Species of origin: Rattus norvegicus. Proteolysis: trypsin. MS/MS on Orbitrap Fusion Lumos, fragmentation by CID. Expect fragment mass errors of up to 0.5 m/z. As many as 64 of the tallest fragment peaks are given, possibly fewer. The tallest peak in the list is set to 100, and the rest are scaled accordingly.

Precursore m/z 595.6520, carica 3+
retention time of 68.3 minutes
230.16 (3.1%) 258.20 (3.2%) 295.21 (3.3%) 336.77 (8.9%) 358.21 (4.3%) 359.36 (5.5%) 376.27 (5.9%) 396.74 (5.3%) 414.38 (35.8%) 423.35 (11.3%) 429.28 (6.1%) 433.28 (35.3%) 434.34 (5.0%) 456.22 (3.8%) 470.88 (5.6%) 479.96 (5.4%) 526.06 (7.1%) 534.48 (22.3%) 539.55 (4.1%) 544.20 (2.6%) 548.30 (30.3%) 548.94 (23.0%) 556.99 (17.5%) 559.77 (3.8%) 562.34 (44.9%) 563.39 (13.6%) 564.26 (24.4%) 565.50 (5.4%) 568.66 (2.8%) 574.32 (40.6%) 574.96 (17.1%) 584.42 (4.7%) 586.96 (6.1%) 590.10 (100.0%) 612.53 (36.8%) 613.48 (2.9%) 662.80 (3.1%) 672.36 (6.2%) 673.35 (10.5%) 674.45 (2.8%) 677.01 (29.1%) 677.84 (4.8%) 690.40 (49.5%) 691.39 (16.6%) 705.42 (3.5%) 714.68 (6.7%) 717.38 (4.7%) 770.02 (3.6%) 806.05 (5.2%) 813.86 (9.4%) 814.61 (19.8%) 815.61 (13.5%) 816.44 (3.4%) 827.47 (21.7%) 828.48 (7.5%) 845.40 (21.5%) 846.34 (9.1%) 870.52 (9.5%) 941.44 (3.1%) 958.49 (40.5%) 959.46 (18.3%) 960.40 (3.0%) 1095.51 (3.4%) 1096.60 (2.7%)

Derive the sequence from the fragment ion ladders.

In neutral form, the 3+ precursor at m/z 595.6520 has a mass of 1783.934 Da.

y-ion series, C-terminus onward, starting at 19.018 (water plus a proton):
y1 376.27: +357.25 = K(+229.16)
y2 433.28: +57.01 = G
y3 562.34: +129.06 = E
y4 690.40: +128.06 = Q
y5 827.47: +137.07 = H
Remainder from the last y ion to MH+: 957.47 = a gap, not read here

b-ion series, N-terminus onward, starting at 1.007 (a proton):
b2 429.28: +428.27 = a gap that could be A + Q, after taking off the terminal +229.16
b4 717.38: +288.10 = a gap that could be C(+57.02) + Q
b5 845.40: +128.02 = Q
b6 958.49: +113.09 = L/I
b7 1095.51: +137.02 = H

Combined: [gap 428.27][gap 288.10]QLHQEGK(+229.16). These steps give only the mass of each gap. L is written for L/I.

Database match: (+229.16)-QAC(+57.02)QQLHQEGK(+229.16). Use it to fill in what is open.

(+229.16)-QA accounts for the 428.27 gap (calc. 428.259).
C(+57.02)Q accounts for the 288.10 gap (calc. 288.089).
Its calculated mass is 1783.940 Da, and the precursor gives 1783.934.

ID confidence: very strong
Matched peaks: 376.27 y1, 414.38 y5 2+, 423.35 b5 2+, 429.28 b2, 433.28 y2, 434.34 y2 isotope, 548.30 b7 2+, 562.34 y3, 563.39 y3 isotope, 612.53 b8 2+, 672.36 y4-H2O, 673.35 y4-NH3, 674.45 y4-NH3 isotope, 677.01 b9 2+, 690.40 y4, 691.39 y4 isotope, 717.38 b4, 827.47 y5, 828.48 y5 isotope, 845.40 b5, 846.34 b5 isotope, 941.44 b6-NH3, 958.49 b6, 959.46 b6 isotope, 1095.51 b7, 1096.60 b7 isotope